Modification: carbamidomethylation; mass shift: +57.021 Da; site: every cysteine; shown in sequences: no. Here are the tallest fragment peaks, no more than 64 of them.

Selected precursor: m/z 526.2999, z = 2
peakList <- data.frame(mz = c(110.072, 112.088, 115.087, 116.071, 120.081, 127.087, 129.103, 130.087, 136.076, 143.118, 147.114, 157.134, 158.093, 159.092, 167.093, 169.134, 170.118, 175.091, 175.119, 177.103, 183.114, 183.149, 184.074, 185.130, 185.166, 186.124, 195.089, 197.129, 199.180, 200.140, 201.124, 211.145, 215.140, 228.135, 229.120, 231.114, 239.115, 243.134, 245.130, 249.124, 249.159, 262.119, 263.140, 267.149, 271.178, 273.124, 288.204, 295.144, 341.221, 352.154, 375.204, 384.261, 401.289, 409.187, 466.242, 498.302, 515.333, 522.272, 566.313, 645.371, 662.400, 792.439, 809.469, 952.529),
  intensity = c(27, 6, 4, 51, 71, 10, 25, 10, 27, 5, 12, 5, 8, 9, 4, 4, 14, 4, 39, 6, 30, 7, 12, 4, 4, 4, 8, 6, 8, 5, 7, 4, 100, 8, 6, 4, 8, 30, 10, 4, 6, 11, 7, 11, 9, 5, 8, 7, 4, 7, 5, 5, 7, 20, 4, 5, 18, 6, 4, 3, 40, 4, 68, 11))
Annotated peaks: 175.12 y1 +R, 288.20 y2 +L, 401.29 y3 +L, 515.33 y4 +N, 662.40 y5 +F, 809.47 y6 +F, 952.53 y7 +E(+14.02), 243.13 b2 +VE(+14.02), 158.09 y1-NH3, 271.18 y2-NH3, 384.26 y3-NH3, 498.30 y4-NH3, 645.37 y5-NH3, 792.44 y6-NH3, 215.14 a2, 200.14 int. NL-CO, 228.14 int. NL, 262.12 int. FN, 267.15 int. FF-CO, 295.14 int. FF, 341.22 int. NLL, 375.20 int. FNL, 409.19 int. FFN, 522.27 int. FFNL, 112.09 imm R-NH3, 120.08 imm F
Interpretation: VE(+14.02)FFNLLR (probable, 90%)
PTMs: methylation on E2
Molecular formula: C51H78N12O12
Monoisotopic mass: 1050.5862 Da
Backbone bonds with an ion: 7 of 7
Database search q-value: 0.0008
Taxon: Neurospora crassa
Observed mass: 1050.585 Da

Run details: The sample was taken from Neurospora crassa. The sample: strain: FGSC 2489; genotype: wild type; medium: Vogel's salts, pre-grown on 2% sucrose; treatment: cellobiose; dose: 0.5%; time: 2 minute. The peptides result from digestion with trypsin. The spectra were recorded on Q Exactive.